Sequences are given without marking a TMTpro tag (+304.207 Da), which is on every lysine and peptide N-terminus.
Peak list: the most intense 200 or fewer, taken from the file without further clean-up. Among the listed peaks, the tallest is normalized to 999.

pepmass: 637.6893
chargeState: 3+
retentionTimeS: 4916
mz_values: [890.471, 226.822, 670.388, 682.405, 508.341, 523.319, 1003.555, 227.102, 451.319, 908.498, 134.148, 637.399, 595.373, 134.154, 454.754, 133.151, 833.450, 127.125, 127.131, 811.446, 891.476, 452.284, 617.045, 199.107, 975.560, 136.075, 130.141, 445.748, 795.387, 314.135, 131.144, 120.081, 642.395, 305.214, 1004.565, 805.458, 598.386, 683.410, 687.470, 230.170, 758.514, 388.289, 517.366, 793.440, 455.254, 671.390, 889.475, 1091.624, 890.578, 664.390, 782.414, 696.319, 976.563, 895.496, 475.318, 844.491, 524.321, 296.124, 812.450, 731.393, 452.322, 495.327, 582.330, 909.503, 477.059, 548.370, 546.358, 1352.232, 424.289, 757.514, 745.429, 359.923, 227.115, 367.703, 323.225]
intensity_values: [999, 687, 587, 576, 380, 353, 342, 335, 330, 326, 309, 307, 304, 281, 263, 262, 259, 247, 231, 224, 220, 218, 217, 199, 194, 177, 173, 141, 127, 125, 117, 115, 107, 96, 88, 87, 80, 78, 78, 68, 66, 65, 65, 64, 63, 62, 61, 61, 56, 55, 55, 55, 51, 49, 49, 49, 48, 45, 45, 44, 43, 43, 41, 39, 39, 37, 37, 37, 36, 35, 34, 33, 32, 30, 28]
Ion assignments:
451.319,y1
508.341,y2
595.373,y3
682.405,y4
811.446,y5
908.498,y6
454.754,y6^2+
452.284,b1
523.319,b2
670.388,b3
833.450,b4
890.471,b5
1003.555,b6
664.390,y4-H2O
793.440,y5-H2O
445.748,y6-H2O^2+
424.289,a1
495.327,a2
642.395,a3
805.458,a4
975.560,a6
199.107,internal PE-CO
227.102,internal PE
296.124,internal PES-H2O
314.135,internal PES
120.081,immonium F
136.075,immonium Y
305.214,whole tag
127.125,tag reporter
127.131,tag reporter
130.141,tag reporter
131.144,tag reporter
133.151,tag reporter
134.148,tag reporter
134.154,tag reporter
452.322,y1 isotope
455.254,y6^2+ isotope
524.321,b2 isotope
671.390,b3 isotope
683.410,y4 isotope
812.450,y5 isotope
891.476,b5 isotope
909.503,y6 isotope
976.563,a6 isotope
1004.565,b6 isotope
Best candidate: FAFYGLPESSGK
Confidence: very strong
Monoisotopic mass: 1910.0435 Da
Share of listed intensity explained: 78%
Residues whose order the peaks leave open: none

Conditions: Proteins were cut into peptides with trypsin. The measurements were made on Orbitrap Fusion Lumos.